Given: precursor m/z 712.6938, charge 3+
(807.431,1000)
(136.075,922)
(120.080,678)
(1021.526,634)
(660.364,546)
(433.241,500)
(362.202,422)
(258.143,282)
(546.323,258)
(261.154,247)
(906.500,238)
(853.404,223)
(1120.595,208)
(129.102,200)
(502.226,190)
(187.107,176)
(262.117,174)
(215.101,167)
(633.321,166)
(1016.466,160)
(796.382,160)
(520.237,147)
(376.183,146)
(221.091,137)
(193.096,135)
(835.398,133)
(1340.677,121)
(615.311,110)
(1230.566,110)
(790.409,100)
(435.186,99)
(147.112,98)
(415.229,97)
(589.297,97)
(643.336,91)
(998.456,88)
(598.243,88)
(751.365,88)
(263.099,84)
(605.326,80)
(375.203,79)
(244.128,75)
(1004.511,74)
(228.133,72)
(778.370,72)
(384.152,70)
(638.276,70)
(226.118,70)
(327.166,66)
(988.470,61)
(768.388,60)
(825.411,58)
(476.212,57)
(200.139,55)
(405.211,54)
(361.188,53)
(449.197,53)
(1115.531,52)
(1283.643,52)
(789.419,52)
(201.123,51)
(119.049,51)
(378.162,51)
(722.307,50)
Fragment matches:
147.112  y1
261.154  y2
362.202  y3
433.241  y4
546.323  y5
660.364  y6
807.431  y7
906.500  y8
1021.526  y9
1120.595  y10
1340.677  y12
258.143  b3
405.211  b4
520.237  b5
633.321  b6
796.382  b7
853.404  b8
1016.466  b9
1115.531  b10
1230.566  b11
129.102  y1-H2O
244.128  y2-NH3
415.229  y4-H2O
643.336  y6-NH3
789.419  y7-H2O
790.409  y7-NH3
502.226  b5-H2O
615.311  b6-H2O
778.370  b7-H2O
835.398  b8-H2O
998.456  b9-H2O
605.326  a6
768.388  a7
825.411  a8
988.470  a9
187.107  internal-VD-CO
193.096  internal-YG-CO
200.139  internal-NL-CO
215.101  internal-VD
221.091  internal-YG
228.133  internal-NL
262.117  internal-FN
263.099  internal-FD
361.188  internal-VFN
375.203  internal-FNL
376.183  internal-IFD
378.162  internal-YVD
384.152  internal-YGY
435.186  internal-GYVD
449.197  internal-DLYG
476.212  internal-DVFN
120.080  imm F
136.075  imm Y
Suggested sequence: SGIFDLYGYVDVFNLATNK
Estimated probability: 99%
Next best: n/a
Modified residues: none
Theoretical neutral mass: 2135.0575 Da
Error: +1.0 ppm
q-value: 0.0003
From protein: Outer membrane protein OmpK (VC_2305, Q9KPR1)
Residues: 94-112
Protein's organism: Vibrio cholerae

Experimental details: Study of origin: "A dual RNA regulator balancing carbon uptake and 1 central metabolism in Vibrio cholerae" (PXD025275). The sample was obtained from Vibrio cholerae O1 biovar El Tor str. N16961. The sample: material: cell lysate immunoprecipitate; genotype: wild type with empty vector control; treatment: anti-FLAG pull-down; medium: LB; time: mid-log phase. Protease: trypsin. Fragment spectra were generated by HCD and measured on Q Exactive Plus.